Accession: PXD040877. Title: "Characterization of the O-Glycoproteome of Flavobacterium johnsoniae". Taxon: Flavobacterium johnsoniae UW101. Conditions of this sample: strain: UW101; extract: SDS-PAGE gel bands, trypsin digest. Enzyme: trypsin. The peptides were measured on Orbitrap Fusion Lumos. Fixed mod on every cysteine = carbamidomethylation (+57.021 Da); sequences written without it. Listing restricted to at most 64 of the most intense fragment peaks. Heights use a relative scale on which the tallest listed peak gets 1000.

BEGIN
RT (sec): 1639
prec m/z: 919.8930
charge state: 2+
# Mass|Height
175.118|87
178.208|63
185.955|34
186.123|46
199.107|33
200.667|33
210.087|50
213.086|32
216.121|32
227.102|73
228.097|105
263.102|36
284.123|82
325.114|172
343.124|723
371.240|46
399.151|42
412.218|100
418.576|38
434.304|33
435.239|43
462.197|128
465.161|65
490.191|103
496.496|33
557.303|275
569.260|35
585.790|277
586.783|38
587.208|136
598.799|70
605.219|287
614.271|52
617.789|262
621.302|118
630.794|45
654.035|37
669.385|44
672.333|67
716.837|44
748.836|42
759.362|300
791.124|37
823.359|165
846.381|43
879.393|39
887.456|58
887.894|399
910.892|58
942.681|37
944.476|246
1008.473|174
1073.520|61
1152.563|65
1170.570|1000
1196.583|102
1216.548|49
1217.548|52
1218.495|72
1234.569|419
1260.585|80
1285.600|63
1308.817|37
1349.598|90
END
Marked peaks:
* 175.118 = y1
* 435.239 = y3
* 621.302 = y5
* 823.359 = y7
* 1008.473 = y9
* 569.260 = y10 2+
* 1234.569 = y11
* 617.789 = y11 2+
* 1349.598 = y12
* 748.836 = y13 2+
* 228.097 = b3
* 343.124 = b4
* 490.191 = b5
* 605.219 = b6
* 1218.495 = b12
* 371.240 = y3-CH4SO
* 557.303 = y5-CH4SO
* 672.333 = y6-CH4SO
* 759.362 = y7-CH4SO
* 887.456 = y8-CH4SO
* 944.476 = y9-CH4SO
* 1073.520 = y10-CH4SO
* 1170.570 = y11-CH4SO
* 1216.548 = y11-H2O
* 1217.548 = y11-NH3
* 585.790 = y11-CH4SO 2+
* 1285.600 = y12-CH4SO
* 716.837 = y13-CH4SO 2+
* 210.087 = b3-H2O
* 325.114 = b4-H2O
* 587.208 = b6-H2O
* 462.197 = a5
* 887.894 = parent-CH4SO 2+
* 910.892 = parent-H2O 2+
* 186.123 = GK internal
* 199.107 = PE-CO internal
* 213.086 = DP internal
* 227.102 = PE internal
* 263.102 = DF internal
* 284.123 = PEG internal
* 399.151 = DPEG internal
* 412.218 = PEGK internal
* 465.161 = SDFD internal
Best candidate: (+26.02)-GGSDFDPEGKSDGEIM(+15.99)R
Certainty: fairly confident
Calculated mass: 1837.7789 Da | Precursor error: -4.0 ppm | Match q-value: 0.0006